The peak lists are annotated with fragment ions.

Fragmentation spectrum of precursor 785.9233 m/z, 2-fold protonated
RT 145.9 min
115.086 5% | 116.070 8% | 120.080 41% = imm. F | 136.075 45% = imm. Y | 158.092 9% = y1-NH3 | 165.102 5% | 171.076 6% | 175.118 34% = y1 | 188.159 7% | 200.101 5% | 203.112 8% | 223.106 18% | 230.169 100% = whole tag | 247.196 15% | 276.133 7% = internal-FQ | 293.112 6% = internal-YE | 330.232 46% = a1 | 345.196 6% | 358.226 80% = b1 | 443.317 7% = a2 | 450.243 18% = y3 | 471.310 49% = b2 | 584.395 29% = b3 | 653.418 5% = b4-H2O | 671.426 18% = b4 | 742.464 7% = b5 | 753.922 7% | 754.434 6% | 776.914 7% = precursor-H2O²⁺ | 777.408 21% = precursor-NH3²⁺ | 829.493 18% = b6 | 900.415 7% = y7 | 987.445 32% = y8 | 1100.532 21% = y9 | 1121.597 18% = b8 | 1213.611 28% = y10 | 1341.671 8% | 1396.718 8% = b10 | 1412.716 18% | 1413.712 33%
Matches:
1. (tmt)-QLLSASYEFQR (confidence 0.99)
Mods: a TMT 6/10/11-plex tag on the N-terminus
Formula: C68[13C]4H112N17[15N]O21
Precursor mass error: -2.1 ppm
Intensity explained: 81%
Backbone bonds with an ion: 8 of 10
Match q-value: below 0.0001

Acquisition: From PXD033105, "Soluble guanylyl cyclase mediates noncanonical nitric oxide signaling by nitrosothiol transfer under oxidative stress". The study's record names Mus musculus and Rattus norvegicus. Digest: trypsin. The instrument in this experiment was Q Exactive HF.